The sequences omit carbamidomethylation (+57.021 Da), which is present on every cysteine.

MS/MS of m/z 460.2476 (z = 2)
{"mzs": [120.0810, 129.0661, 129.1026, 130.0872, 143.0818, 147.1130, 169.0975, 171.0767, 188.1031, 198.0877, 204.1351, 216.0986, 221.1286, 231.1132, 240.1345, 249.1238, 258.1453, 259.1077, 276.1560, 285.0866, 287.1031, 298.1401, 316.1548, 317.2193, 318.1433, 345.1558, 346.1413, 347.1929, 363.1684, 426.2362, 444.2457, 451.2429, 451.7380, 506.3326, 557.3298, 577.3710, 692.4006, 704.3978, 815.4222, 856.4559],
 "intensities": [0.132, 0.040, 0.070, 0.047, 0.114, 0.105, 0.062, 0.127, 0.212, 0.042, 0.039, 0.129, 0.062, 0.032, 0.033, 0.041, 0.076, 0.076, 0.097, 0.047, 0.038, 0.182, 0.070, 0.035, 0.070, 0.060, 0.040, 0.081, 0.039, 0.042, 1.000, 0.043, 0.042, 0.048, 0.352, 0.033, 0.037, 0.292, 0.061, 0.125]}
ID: NTFLPAEK
How sure: 99%
Lower-ranked matches: n/a
Formula: C42H66N10O13
Precursor error: -0.5 ppm
Intensity explained: 77%
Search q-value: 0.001
Protein: Regulator of nonsense transcripts 2 isoform X1 (LOC113493211, A0A7E5VF56)
Residues the ladder does not order: N1-T2
Fragment matches:
  120.0810 immonium F
  129.1026 y1-H2O
  130.0872 y1-NH3
  147.1130 y1
  169.0975 int PA
  188.1031 a2
  198.0877 b2-H2O
  216.0986 b2
  221.1286 int TF-CO
  231.1132 int TF-H2O
  249.1238 int TF
  258.1453 y2-H2O
  276.1560 y2
  298.1401 int PAE
  345.1558 b3-H2O
  346.1413 b3-NH3
  347.1929 y3
  363.1684 b3
  426.2362 y4-H2O
  444.2457 y4
  451.2429 p-H2O++
  451.7380 p-NH3++
  557.3298 y5
  704.3978 y6

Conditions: The study's record names Spodoptera frugiperda and Trichoplusia ni. Sample details: strain: High Five; material: cells; extract: tryptic peptides, high pH reversed-phase prefractionated; method: MaxQuant Andromeda peak list, HCD FTMS. Protease: trypsin. Peaks come from MaxQuant's processed lists, in which most multiply charged fragments are given as 1+.